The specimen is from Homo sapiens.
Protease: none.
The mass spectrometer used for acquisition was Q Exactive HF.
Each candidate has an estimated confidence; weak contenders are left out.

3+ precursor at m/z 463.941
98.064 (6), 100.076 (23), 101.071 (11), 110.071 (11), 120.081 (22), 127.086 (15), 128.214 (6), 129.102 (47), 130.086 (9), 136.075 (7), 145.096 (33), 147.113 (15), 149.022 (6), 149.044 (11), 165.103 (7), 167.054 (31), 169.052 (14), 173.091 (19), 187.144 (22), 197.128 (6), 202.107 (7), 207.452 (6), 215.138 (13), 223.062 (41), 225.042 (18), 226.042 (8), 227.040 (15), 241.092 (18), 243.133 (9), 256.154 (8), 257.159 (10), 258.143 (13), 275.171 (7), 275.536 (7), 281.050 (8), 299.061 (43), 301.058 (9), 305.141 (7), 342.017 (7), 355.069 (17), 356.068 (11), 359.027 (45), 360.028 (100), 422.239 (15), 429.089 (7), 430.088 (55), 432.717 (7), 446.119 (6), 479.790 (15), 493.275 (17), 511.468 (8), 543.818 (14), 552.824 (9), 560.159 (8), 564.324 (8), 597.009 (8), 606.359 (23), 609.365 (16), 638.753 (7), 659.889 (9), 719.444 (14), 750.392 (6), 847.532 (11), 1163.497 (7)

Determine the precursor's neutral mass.
The expression (m/z − 1.00728) × 3 evaluates to 1388.801 Da.

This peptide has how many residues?
12 residues in total.

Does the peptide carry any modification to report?
Negative.

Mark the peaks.
101.07 is imm. Q; 120.08 is imm. F; 129.10 is y1-H2O; 130.09 is y1-NH3; 145.10 is a2; 147.11 is y1; 173.09 is b2; 257.16 is y2-H2O; 258.14 is y2-NH3; 275.17 is y2; 422.24 is y3; 479.79 is y8-NH3²⁺; 493.28 is y4; 543.82 is y9-H2O²⁺; 552.82 is y9²⁺; 606.36 is y5; 609.37 is y10²⁺; 659.89 is y11²⁺; 719.44 is y6; 847.53 is y7

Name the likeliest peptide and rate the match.
ATLEQKILAFQK (prob. 99%)

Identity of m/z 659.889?
It is y11²⁺ at m/z 659.889: the last 11 residues (TLEQKILAFQK), charge 2+.

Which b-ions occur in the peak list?
b2.

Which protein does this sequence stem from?
GAS2-like protein 3 (GAS2L3, Q86XJ1), residues 286 to 297.